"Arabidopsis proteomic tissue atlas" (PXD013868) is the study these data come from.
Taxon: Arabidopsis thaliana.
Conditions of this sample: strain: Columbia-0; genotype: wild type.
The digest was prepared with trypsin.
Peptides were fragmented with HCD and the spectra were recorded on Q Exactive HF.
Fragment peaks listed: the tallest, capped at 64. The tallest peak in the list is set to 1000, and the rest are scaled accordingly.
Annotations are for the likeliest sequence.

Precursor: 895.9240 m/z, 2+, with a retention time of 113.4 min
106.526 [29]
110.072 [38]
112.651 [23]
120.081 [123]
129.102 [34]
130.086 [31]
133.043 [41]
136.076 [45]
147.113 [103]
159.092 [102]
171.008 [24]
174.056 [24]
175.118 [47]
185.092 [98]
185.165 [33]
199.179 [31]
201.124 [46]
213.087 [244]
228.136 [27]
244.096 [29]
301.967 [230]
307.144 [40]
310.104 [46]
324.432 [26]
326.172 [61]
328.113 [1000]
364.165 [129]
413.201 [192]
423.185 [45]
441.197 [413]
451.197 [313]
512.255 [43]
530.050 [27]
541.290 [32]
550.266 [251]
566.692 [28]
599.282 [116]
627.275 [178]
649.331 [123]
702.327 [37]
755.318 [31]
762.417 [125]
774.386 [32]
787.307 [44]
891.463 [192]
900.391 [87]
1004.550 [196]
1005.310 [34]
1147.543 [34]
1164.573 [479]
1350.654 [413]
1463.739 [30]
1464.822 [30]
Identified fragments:
129.10  y1-H2O
130.09  y1-NH3
133.04  immonium C(cam)
147.11  y1
159.09  immonium W
185.09  a2
213.09  b2
307.14  y2
310.10  b3-H2O
326.17  internal PDL
328.11  b3
364.17  y3
413.20  a4
423.19  b4-H2O
441.20  b4
451.20  y4
550.27  y5
599.28  a5
627.28  b5
649.33  y6
762.42  y7
787.31  b6
891.46  y8
900.39  b7
1004.55  y9
1147.54  y10-NH3
1164.57  y10
1350.65  y11
1463.74  y12
Possible sequences:
* DPDLWC(+57.02)LELVVSGC(+57.02)K: firm
Elemental formula: C78H123N19O25S2 | Precursor mass error: -2.5 ppm | Share of listed intensity explained: 83% | Residues the ladder does not order: D1-P2